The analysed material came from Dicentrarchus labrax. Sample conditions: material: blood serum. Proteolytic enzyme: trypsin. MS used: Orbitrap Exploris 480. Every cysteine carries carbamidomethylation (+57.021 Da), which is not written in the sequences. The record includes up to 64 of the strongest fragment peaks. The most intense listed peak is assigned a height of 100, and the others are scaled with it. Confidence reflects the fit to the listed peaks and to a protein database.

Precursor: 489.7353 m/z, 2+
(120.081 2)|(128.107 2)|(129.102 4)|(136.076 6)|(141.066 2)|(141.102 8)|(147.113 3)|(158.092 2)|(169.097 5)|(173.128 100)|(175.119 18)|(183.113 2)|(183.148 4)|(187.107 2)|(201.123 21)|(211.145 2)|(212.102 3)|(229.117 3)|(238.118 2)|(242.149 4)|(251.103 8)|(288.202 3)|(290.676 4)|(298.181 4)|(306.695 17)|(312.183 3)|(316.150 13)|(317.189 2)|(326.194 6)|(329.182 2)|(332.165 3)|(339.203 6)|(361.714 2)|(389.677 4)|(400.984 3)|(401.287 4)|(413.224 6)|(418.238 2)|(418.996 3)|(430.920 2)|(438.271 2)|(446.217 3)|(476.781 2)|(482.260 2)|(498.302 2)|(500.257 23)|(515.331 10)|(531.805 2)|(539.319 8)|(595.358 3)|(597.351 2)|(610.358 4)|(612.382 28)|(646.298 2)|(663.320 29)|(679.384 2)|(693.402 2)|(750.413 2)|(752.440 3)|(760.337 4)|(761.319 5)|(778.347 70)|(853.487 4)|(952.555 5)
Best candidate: SLDYSTHR
Probability correct: 99%
Modifications: none | Elemental formula: C41H63N13O15 | Matched intensity: 63% | Cleavages seen: 6 of 7 | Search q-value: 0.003 | Peptide ends: one end was not made by the enzyme
Fragment assignments: 136.08: Imm-Y; 158.09: y1-NH3; 173.13: a2; 175.12: y1; 183.11: b2-H2O; 201.12: b2; 229.12: int. LD; 251.10: int. YS; 316.15: b3; 332.17: y5++; 389.68: y6++; 413.22: y3; 446.22: y7++; 500.26: y4; 646.30: y5-NH3; 663.32: y5; 760.34: y6-H2O; 761.32: y6-NH3; 778.35: y6